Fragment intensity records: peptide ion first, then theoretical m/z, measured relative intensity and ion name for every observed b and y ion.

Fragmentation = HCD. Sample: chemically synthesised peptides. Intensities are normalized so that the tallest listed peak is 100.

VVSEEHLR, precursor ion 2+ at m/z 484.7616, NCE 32
175.119:11% <y1+>
199.144:16% <b2+>
286.176:1% <b3+>
288.203:2% <y2+>
342.177:1% <y5++>
385.693:17% <y6++>
425.262:10% <y3+>
435.227:9% <y7++>
554.305:11% <y4+>
683.347:9% <y5+>
770.379:100% <y6+>
869.448:11% <y7+>

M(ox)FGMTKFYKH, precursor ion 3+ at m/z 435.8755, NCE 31
156.077:100% <y1+>
224.121:1% <y3++>
284.172:5% <y2+>
295.111:3% <b2+>
297.655:8% <y4++>
352.133:2% <b3+>
361.703:2% <y5++>
412.227:6% <y6++>
447.235:8% <y3+>
477.747:4% <y7++>
483.173:1% <b4+>
506.258:10% <y8++>
575.775:1% <b9++>
579.792:4% <y9++>
594.303:10% <y4+>
722.398:1% <y5+>
823.446:2% <y6+>
1011.508:1% <y8+>

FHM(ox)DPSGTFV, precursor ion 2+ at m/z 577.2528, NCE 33
118.086:32% <y1+>
265.155:100% <y2+>
285.135:49% <b2+>
322.628:4% <b5++>
366.145:9% <b6++>
394.655:3% <b7++>
432.170:22% <b3+>
445.179:20% <b8++>
518.713:2% <b9++>
547.197:78% <b4+>
607.309:3% <y6+>
644.250:8% <b5+>
731.282:15% <b6+>
788.303:29% <b7+>
889.351:74% <b8+>
1036.419:12% <b9+>

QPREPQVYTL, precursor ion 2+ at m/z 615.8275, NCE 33
132.102:15% <y1+>
226.119:10% <b2+>
233.150:84% <y2+>
304.661:20% <b5++>
368.690:14% <b6++>
382.220:4% <b3+>
396.213:7% <y3+>
418.225:14% <b7++>
499.756:4% <b8++>
511.262:10% <b4+>
550.280:9% <b9++>
608.315:23% <b5+>
736.374:60% <b6+>
835.442:100% <b7+>
998.505:45% <b8+>
1005.536:2% <y8+>
1099.553:6% <b9+>
1102.589:3% <y9+>

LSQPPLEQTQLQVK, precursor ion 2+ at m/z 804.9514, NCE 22
147.113:1% <y1+>
201.123:1% <b2+>
246.181:1% <y2+>
329.182:3% <b3+>
374.240:1% <y3+>
426.235:2% <b4+>
487.324:1% <y4+>
523.287:1% <b5+>
592.338:2% <y10++>
615.382:1% <y5+>
636.372:1% <b6+>
640.864:100% <y11++>
704.893:6% <y12++>
716.430:2% <y6+>
748.409:1% <y13++>
765.414:1% <b7+>
844.489:3% <y7+>
893.473:1% <b8+>
973.531:2% <y8+>
994.520:1% <b9+>
1086.615:1% <y9+>
1122.579:1% <b10+>
1183.668:5% <y10+>
1235.663:1% <b11+>
1280.721:19% <y11+>
1363.722:1% <b12+>
1408.779:1% <y12+>
1462.790:1% <b13+>

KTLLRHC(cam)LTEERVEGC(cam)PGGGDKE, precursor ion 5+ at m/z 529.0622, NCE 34
148.060:29% <y1+>
224.606:4% <y4++>
230.150:5% <b2+>
253.116:6% <y5++>
276.155:26% <y2+>
306.713:1% <b5++>
330.153:100% <y7++>
341.536:1% <b8+++>
343.234:1% <b3+>
375.243:4% <b6++>
391.182:9% <y3+>
448.204:16% <y4+>
455.258:10% <b7++>
456.318:1% <b4+>
461.247:1% <b11+++>
505.225:59% <y5+>
511.800:11% <b8++>
513.280:4% <b12+++>
546.303:2% <b13+++>
562.247:54% <y6+>
562.324:2% <b9++>
589.317:13% <b14+++>
608.325:48% <b15+++>
612.419:1% <b5+>
626.845:3% <b10++>
659.299:25% <y7+>
661.668:44% <b16+++>
769.417:2% <b12++>
883.473:4% <b14++>
911.983:5% <b15++>

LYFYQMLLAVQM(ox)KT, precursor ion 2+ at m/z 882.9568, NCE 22
248.160:24% <y2+>
277.155:44% <b2+>
395.196:30% <y3+>
424.223:35% <b3+>
523.254:100% <y4+>
587.286:14% <b4+>
589.817:3% <y10++>
622.323:68% <y5+>
671.349:8% <y11++>
693.360:98% <y6+>
715.345:18% <b5+>
744.883:24% <y12++>
806.444:60% <y7+>
823.428:5% <b13++>
826.415:5% <y13++>
846.385:30% <b6+>
919.528:42% <y8+>
959.470:42% <b7+>
1050.569:43% <y9+>
1072.554:46% <b8+>
1143.591:42% <b9+>
1178.627:29% <y10+>
1242.659:42% <b10+>
1341.691:23% <y11+>
1370.718:5% <b11+>
1488.759:17% <y12+>
1517.753:7% <b12+>

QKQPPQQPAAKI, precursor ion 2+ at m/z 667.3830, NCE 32
257.161:15% <b2+>
260.197:10% <y2+>
331.234:3% <y3+>
385.219:38% <b3+>
426.751:3% <y8++>
475.277:6% <y9++>
499.324:18% <y5+>
601.836:3% <b11++>
627.382:2% <y6+>
755.441:2% <y7+>
835.442:2% <b7+>
852.494:13% <y8+>
949.547:100% <y9+>
1074.569:2% <b10+>
1077.605:4% <y10+>

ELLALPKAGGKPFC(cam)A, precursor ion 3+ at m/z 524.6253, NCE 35
243.134:17% <b2+>
250.086:34% <y2+>
356.218:2% <b3+>
397.154:4% <y3+>
427.255:2% <b4+>
468.242:28% <y9++>
494.207:51% <y4+>
516.768:100% <y10++>
540.339:7% <b5+>
573.310:15% <y11++>
608.829:13% <y12++>
622.302:4% <y5+>
665.371:7% <y13++>
679.323:6% <y6+>
721.913:1% <y14++>
736.345:34% <y7+>
807.382:75% <y8+>
935.477:21% <y9+>
1032.530:28% <y10+>